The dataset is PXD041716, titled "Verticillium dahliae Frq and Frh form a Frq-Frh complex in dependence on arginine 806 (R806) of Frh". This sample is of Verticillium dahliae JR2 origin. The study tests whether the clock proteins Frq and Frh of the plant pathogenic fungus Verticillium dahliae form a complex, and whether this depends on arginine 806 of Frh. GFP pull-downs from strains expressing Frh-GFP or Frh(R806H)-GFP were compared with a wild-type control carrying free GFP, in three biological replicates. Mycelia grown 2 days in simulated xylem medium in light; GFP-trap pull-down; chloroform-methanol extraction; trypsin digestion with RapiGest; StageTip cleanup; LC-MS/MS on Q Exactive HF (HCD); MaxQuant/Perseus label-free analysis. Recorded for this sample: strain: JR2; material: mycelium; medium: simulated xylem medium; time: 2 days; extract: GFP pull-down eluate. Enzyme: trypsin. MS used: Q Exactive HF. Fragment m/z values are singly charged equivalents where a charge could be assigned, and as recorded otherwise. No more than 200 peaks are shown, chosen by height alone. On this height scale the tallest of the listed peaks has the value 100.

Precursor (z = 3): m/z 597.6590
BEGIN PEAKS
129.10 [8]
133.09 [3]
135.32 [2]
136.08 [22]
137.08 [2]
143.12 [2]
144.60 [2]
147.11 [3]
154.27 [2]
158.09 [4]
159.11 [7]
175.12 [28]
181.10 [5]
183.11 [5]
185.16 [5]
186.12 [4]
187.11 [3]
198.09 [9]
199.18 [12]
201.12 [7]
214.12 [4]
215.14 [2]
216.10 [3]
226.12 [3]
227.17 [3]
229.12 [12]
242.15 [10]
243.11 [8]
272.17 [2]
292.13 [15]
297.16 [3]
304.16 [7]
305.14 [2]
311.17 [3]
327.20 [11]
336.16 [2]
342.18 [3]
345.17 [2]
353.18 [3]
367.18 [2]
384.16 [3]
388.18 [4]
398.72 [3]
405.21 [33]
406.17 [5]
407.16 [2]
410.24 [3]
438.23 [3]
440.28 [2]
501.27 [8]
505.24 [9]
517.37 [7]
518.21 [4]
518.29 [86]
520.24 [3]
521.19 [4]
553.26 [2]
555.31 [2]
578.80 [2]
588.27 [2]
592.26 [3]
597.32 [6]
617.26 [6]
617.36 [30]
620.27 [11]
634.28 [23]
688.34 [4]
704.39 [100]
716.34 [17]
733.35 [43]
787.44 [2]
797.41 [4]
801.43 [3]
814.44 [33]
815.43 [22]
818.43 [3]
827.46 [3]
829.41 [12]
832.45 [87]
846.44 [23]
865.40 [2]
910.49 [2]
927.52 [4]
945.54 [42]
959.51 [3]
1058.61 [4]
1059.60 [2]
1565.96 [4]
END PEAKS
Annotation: 175.12 = y1, 304.16 = y2, 405.21 = y3, 518.29 = y4, 617.36 = y5, 704.39 = y6, 832.45 = y7, 945.54 = y8, 1058.61 = y9, 229.12 = b2, 520.24 = b4, 634.28 = b5, 733.35 = b6, 846.44 = b7, 959.51 = b8, 158.09 = y1-NH3, 388.18 = y3-NH3, 501.27 = y4-NH3, 814.44 = y7-H2O, 815.43 = y7-NH3, 927.52 = y8-H2O, 617.26 = b5-NH3, 829.41 = b7-NH3, 201.12 = a2, 159.11 = SV-CO internal, 186.12 = NV-CO internal, 187.11 = SV internal, 198.09 = QS-H2O internal, 199.18 = LI-CO internal, 214.12 = NV internal, 215.14 = LT internal, 216.10 = QS internal, 227.17 = LI internal, 242.15 = IQ internal, 243.11 = QN internal, 292.13 = YQ internal, 327.20 = NVL internal, 342.18 = QNV internal, 407.16 = DYQ internal, 505.24 = YQNV internal, 136.08 = Y immonium, 137.08 = Y immonium iso1
Possible peptides:
#1 LDYQNVLIQSVLTER | firm, 99%
Explained intensity: 82%
Cleavages seen: 12 of 14
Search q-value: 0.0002
Peptide ends: one end was not made by the enzyme
Stretches of unproven order: L1-D2, Y3-Q4